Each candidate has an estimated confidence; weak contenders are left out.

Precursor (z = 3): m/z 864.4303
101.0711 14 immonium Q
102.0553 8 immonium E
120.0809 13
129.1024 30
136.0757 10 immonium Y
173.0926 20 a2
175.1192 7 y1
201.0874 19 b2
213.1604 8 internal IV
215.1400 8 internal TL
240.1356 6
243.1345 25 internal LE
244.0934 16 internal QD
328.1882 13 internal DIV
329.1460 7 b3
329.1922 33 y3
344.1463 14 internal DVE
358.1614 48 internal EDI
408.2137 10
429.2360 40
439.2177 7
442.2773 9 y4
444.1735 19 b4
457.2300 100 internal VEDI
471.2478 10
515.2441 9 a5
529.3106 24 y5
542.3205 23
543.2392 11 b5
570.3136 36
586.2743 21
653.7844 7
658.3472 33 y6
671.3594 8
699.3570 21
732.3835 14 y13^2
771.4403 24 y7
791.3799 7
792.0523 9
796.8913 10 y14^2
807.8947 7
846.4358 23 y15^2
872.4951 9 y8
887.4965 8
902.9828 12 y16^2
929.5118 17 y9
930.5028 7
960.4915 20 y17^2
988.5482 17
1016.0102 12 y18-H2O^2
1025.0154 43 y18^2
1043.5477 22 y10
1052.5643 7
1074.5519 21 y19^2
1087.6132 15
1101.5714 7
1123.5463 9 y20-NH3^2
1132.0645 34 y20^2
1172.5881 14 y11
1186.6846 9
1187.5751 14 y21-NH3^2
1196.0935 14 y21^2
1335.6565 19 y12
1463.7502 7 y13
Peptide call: AEQDVEDIVEKYENGTLESLPGR
P(correct): 0.90
PTMs: none
Formula: C110H175N29O43
Calculated monoisotopic mass: 2590.2399 Da
Mass error: +11.3 ppm
Cleavages seen: 20 of 22
Taxon: Methanococcus maripaludis
Neutral mass: 2590.269 Da
Stretches of unproven order: A1-E2, P21-G22
Probably mixed in: GM[Oxidation]DKMLVDDLGDVVVTNDGVTILR, 3+, precursor 864.44. Ions: 791.3799 b7, 887.4965 y8, 988.5482 y9, 1087.6132 y10, 1186.6846 y11

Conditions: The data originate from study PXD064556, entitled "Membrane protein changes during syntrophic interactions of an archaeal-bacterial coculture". The study's record names Nitratidesulfovibrio vulgaris str. Hildenborough and Methanococcus maripaludis S2. Sample conditions: treatment: monoculture; material: whole cells; medium: CCMA medium, anaerobic, 37 °C; time: stationary phase. The digestion used trypsin. Acquisition details: instrument Orbitrap Exploris 480, fragmentation HCD.